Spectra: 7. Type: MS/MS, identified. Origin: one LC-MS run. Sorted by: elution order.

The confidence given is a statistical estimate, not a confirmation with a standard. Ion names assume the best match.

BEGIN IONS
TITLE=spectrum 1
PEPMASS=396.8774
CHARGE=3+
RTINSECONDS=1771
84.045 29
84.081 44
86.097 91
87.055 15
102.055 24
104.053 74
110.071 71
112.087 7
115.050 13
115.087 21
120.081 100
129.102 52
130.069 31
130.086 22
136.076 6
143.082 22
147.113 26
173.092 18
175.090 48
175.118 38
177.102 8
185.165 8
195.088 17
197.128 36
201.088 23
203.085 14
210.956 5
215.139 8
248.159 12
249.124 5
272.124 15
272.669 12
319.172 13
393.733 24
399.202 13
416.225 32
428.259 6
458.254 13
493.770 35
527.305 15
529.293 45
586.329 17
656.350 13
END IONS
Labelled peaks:
175.12  y(1)
272.67  y(5)^2+
393.73  y(7)^2+
458.25  y(8)^2+
493.77  y(9)^2+
529.29  y(10)^2+
203.09  b(2)
527.31  y(5)-17
656.35  y(6)-17
175.09  a(2)
272.12  int. AAE
84.05  Imm-E-18
86.10  Imm-L/I
102.06  Imm-E
104.05  Imm-M
112.09  Imm-R-17
Possible sequences:
1. MAAELEAAARR | 0.99
PTMs: none
Mass error: +1.9 ppm
Intensity explained: 44%

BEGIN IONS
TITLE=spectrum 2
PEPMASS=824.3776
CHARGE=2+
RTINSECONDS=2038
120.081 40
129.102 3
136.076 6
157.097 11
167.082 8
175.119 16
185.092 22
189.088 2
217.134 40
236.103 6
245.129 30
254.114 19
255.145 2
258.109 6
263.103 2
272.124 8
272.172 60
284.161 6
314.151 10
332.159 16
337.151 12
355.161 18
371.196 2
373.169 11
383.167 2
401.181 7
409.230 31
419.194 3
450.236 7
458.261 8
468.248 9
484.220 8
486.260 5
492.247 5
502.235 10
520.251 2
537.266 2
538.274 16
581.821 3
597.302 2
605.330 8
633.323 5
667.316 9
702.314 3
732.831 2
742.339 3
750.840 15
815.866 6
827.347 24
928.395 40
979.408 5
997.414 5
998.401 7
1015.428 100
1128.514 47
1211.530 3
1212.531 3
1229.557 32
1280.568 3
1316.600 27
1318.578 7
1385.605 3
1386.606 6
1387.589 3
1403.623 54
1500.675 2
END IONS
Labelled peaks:
175.12  y(1)
272.17  y(2)
409.23  y(3)
538.27  y(4)
667.32  y(5)
827.35  y(6)
928.40  y(7)
1015.43  y(8)
1128.51  y(9)
1229.56  y(10)
1316.60  y(11)
1403.62  y(12)
702.31  y(12)^2+
1500.68  y(13)
750.84  y(13)^2+
245.13  b(2)
332.16  b(3)
419.19  b(4)
633.32  b(6)
255.15  y(2)-17
997.41  y(8)-18
998.40  y(8)-17
1212.53  y(10)-17
1385.61  y(12)-18
1386.61  y(12)-17
314.15  b(3)-18
401.18  b(4)-18
502.24  b(5)-18
217.13  a(2)
605.33  a(6)
815.87  precursor-17^2+
157.10  int. PS-28
167.08  int. PS-18
185.09  int. PS
189.09  int. ST
254.11  int. PSS-18
272.12  int. PSS
373.17  int. PSST
120.08  Imm-F
Possible sequences:
1. FPSSTLSTC(cam)EEHPR | 0.99
PTMs: carbamidomethylation on C9
Mass error: +2.9 ppm
Intensity explained: 84%

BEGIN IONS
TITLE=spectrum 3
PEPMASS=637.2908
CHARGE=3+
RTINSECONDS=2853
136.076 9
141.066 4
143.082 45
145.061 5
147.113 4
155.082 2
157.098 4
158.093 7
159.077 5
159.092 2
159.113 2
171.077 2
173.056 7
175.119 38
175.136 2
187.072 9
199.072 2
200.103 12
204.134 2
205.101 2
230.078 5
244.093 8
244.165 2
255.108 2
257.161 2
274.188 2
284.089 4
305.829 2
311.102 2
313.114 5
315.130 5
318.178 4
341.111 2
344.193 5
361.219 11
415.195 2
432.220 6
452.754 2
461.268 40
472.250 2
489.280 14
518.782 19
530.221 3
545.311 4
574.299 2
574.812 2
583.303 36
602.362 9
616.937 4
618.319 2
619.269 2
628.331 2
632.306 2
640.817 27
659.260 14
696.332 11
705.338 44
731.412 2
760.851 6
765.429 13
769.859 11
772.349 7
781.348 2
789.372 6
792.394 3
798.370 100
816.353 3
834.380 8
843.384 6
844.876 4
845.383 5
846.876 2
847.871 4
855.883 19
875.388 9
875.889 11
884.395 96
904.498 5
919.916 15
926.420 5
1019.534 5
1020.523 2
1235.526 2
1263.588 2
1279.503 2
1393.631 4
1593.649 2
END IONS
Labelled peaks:
175.12  y(1)
274.19  y(2)
361.22  y(3)
489.28  y(4)
602.36  y(5)
765.43  y(6)
461.27  y(7)^2+
518.78  y(8)^2+
583.30  y(9)^2+
640.82  y(10)^2+
705.34  y(11)^2+
769.86  y(12)^2+
798.37  y(13)^2+
855.88  y(14)^2+
884.40  y(15)^2+
919.92  y(16)^2+
143.08  b(2)
200.10  b(3)
315.13  b(4)
158.09  y(1)-17
257.16  y(2)-17
344.19  y(3)-17
472.25  y(4)-17
904.50  y(7)-17
452.75  y(7)-17^2+
1019.53  y(8)-17
574.30  y(9)-18^2+
1263.59  y(10)-17
632.31  y(10)-17^2+
696.33  y(11)-18^2+
760.85  y(12)-18^2+
789.37  y(13)-18^2+
846.88  y(14)-18^2+
875.39  y(15)-18^2+
875.89  y(15)-17^2+
145.06  int. GD-28
159.08  int. GE-28
173.06  int. GD
187.07  int. GE
230.08  int. GDG
244.09  int. AGD
136.08  Imm-Y
Possible sequences:
1. AAGDGEEDEDRYLQSVR | 0.99
PTMs: none
Mass error: +2.9 ppm
Intensity explained: 82%

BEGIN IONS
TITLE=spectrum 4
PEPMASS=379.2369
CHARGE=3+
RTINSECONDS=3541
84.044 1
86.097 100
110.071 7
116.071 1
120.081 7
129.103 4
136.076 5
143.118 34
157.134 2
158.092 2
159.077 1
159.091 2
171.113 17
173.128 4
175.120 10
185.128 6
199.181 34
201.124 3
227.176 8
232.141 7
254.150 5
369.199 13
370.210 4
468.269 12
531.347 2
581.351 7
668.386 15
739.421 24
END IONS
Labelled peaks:
175.12  y(1)
232.14  y(2)
369.20  y(3)
468.27  y(4)
581.35  y(5)
668.39  y(6)
739.42  y(7)
370.21  y(7)^2+
227.18  b(2)
158.09  y(1)-17
199.18  a(2)
143.12  int. AV-28
157.13  int. LA-28
159.08  int. AS
171.11  int. AV
173.13  int. SL-28
185.13  int. LA
201.12  int. SL
86.10  Imm-L/I
110.07  Imm-H
Possible sequences:
1. LLAVASLVHGR | 0.99
PTMs: none
Mass error: +1.4 ppm
Intensity explained: 92%

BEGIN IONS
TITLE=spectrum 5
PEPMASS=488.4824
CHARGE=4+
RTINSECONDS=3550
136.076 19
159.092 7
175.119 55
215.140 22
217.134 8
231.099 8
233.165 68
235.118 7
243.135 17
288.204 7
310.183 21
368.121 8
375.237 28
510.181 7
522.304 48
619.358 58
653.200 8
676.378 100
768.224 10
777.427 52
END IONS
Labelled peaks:
175.12  y(1)
288.20  y(2)
375.24  y(3)
522.30  y(4)
619.36  y(5)
310.18  y(5)^2+
676.38  y(6)
777.43  y(7)
233.17  a(2)
215.14  int. LE-28
243.14  int. LE
368.12  int. HDD
Possible sequences:
1. FLEEC(cam)HDDKTGPFSLR | 0.90
PTMs: carbamidomethylation on C5
Mass error: +3.2 ppm
Intensity explained: 87%

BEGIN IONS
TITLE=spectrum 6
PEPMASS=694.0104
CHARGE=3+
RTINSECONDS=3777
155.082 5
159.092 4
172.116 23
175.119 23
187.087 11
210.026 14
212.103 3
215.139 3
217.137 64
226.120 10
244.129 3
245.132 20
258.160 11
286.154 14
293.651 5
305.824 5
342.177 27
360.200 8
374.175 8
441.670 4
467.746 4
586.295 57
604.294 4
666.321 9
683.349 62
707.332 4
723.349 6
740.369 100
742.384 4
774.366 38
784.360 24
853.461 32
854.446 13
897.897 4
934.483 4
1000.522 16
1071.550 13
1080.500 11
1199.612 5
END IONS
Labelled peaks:
175.12  y(1)
360.20  y(3)
586.30  y(5)
293.65  y(5)^2+
683.35  y(6)
342.18  y(6)^2+
740.37  y(7)
853.46  y(8)
1000.52  y(9)
1071.55  y(10)
1199.61  y(11)
245.13  b(2)
374.18  b(3)
1080.50  b(9)
666.32  y(6)-17
723.35  y(7)-17
217.14  a(2)
155.08  int. GP
244.13  int. DK
Possible sequences:
1. MLETYDKQAFLGPPENAR | 0.99
PTMs: none
Mass error: -0.1 ppm
Intensity explained: 70%

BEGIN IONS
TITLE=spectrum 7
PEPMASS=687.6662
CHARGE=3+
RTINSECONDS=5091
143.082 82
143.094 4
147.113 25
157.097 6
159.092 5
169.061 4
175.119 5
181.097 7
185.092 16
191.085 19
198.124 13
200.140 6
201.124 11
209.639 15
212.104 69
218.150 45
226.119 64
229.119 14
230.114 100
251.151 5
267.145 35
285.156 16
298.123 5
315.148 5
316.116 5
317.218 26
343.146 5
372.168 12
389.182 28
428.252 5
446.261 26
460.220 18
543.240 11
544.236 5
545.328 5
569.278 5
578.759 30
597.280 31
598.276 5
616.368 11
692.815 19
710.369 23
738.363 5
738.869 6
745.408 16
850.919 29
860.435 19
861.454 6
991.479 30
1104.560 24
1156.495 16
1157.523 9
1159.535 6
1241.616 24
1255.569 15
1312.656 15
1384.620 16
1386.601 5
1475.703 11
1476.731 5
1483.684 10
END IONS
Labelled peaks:
147.11  y(1)
218.15  y(2)
317.22  y(3)
446.26  y(4)
545.33  y(5)
616.37  y(6)
745.41  y(7)
860.44  y(8)
991.48  y(9)
1104.56  y(10)
1241.62  y(11)
1312.66  y(12)
738.36  y(13)^2+
850.92  y(15)^2+
143.08  b(2)
230.11  b(3)
200.14  y(2)-18
201.12  y(2)-17
428.25  y(4)-18
212.10  b(3)-18
343.15  b(4)-18
198.12  int. PQ-28
226.12  int. PQ
229.12  int. VE
251.15  int. HL
316.12  int. DEA
372.17  int. YAH
389.18  int. PQY
460.22  int. PQYA
597.28  int. PQYAH
738.87  y(13)^2+ isotope
Possible sequences:
1. AASMPQYAHLMDEAVEVAK | 0.99
PTMs: none
Mass error: +2.9 ppm
Intensity explained: 70%

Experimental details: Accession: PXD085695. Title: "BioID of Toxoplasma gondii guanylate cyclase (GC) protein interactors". The specimen is from Toxoplasma gondii RH. Tachyzoites grown in HFF with 160 µM biotin for 18 h, lysed in RIPA; streptavidin magnetic bead capture, stringent washes, on-bead trypsin digestion; nanoLC-MS/MS on CSH C18 (2 h gradient), Q Exactive HF. Conditions of this sample: strain: RH; material: tachyzoites (purified from human foreskin fibroblasts); treatment: biotin 160 µM; time: 18 h; medium: D10 medium on human foreskin fibroblasts; extract: streptavidin pull-down of biotinylated proteins, on-bead trypsin digest. enzyme=trypsin.